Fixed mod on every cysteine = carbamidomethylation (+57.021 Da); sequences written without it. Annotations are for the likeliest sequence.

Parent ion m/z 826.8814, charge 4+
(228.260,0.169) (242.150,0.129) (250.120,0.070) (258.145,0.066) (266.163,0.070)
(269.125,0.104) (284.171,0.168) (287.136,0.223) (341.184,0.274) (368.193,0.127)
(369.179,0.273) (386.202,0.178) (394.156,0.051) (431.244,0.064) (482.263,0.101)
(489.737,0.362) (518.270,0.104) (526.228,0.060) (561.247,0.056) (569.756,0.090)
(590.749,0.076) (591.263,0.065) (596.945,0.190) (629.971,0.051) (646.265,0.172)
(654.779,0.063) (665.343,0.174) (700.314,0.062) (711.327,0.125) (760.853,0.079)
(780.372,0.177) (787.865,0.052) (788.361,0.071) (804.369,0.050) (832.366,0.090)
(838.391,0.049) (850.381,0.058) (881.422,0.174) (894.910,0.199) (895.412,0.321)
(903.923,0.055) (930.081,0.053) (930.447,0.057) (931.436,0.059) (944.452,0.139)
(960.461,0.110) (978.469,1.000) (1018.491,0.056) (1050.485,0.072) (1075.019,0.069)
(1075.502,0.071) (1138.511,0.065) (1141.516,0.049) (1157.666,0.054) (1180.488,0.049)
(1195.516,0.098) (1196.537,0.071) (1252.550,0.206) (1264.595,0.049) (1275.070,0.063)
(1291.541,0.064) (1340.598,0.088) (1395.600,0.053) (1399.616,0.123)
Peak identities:
- y_2 +HK, 284.171
- y_3 +F, 431.244
- y_4 +S, 518.270
- y_5 +F, 665.343
- y_6 +D, 780.372
- y_7 +T, 881.422
- y_8 +P, 978.469
- y_8^2, 489.737
- y_9 +C, 1138.511
- y_9^2, 569.756
- y_10 +G, 1195.516
- y_11 +G, 1252.550
- y_12 +F, 1399.616
- y_12^2, 700.314
- y_23^2, 1275.070
- y_23^3, 850.381
- b_3 +QSA, 287.136
- b_4 +V, 386.202
- b_17^2, 903.923
- y_2-H2O, 266.163
- y_8-H2O, 960.461
- y_9-NH3^2, 561.247
- b_3-H2O, 269.125
- b_4-H2O, 368.193
- b_4-NH3, 369.179
- b_5-NH3, 482.263
- b_15-H2O^2, 787.865
- b_15-NH3^2, 788.361
- b_17-H2O^2, 894.910
- b_17-NH3^2, 895.412
- b_18-H2O^2, 944.452
- b_19-NH3^2, 1018.491
- b_21-H2O^2, 1075.019
- b_21-NH3^2, 1075.502
- IQ internal, 242.150
- SAV internal, 258.145
Peptide: QSAVIQESGSTTHHEVDVFGGCPTDFSFHK
ID confidence: secure, 99%
PTMs: only the fixed ones | Calculated monoisotopic mass: 3303.4891 Da | Mass error: +2.2 ppm | Matched intensity: 70% | Cleavages seen: 15 of 29 | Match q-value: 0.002 | Order not shown by the fragments: Q1-A3, I5-E7, S8-D17, H29-K30

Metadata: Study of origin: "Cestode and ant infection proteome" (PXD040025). The analysed material came from Temnothorax nylanderi. Haemolymph in ammonium bicarbonate, reduced (DTT), alkylated (iodoacetamide), LysC/trypsin digested, C18 StageTip; nanoLC 50 cm C18, 90 min gradient, Orbitrap Exploris 480 Top20 DDA with HCD. Proteins were proteolysed with trypsin. Fragmentation: HCD.